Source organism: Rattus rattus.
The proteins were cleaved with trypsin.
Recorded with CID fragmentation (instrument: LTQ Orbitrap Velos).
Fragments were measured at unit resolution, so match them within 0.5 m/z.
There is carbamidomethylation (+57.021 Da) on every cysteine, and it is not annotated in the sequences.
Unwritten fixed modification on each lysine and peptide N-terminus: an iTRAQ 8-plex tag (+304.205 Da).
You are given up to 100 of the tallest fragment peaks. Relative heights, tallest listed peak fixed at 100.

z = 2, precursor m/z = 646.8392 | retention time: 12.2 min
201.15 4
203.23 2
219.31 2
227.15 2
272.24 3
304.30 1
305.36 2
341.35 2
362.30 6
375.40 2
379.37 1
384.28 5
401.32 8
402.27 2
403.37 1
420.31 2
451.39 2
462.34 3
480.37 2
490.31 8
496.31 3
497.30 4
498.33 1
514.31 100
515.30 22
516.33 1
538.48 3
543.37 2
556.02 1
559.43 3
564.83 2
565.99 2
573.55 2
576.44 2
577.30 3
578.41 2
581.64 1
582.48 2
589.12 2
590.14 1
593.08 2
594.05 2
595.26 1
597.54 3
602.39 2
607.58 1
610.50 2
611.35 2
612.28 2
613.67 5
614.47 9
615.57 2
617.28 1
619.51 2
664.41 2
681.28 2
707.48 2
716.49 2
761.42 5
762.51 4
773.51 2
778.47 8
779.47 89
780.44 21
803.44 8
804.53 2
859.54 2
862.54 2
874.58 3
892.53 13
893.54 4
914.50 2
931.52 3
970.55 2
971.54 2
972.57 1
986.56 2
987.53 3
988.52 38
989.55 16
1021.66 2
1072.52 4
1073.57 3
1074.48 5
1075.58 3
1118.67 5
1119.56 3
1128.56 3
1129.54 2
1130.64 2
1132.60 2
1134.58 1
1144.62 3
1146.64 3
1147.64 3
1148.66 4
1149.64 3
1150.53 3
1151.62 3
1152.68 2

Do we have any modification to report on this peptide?
No modification to report.

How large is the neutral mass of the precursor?
First m/z − 1.00728, then × 2: 1291.664 Da.

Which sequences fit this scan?
GQSSDLPER
Confidence in the match: 0.99

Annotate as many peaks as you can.
362.30	b(1)+
384.28	y(3)-NH3+
401.32	y(3)+
402.27	y(3)+ isotope
462.34	a(2)+
490.31	b(2)+
496.31	y(4)-H2O+
497.30	y(4)-NH3+
498.33	y(4)-NH3+ isotope
514.31	y(4)+
515.30	y(4)+ isotope
559.43	b(3)-H2O+
577.30	b(3)+
611.35	y(5)-H2O+
716.49	y(6)+
761.42	b(5)-H2O+
779.47	b(5)+
780.44	b(5)+ isotope
803.44	y(7)+
804.53	y(7)+ isotope
874.58	b(6)-H2O+
892.53	b(6)+
893.54	b(6)+ isotope
931.52	y(8)+
971.54	b(7)-H2O+
1118.67	b(8)+
1119.56	b(8)+ isotope

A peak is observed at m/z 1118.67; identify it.
What appears at m/z 1118.67 is b(8)+, namely the first 8 residues (GQSSDLPE), charge 1+.

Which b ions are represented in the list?
b1, b2, b3, b5, b6 and b8.

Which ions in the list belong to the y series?
y3, y4, y6, y7 and y8.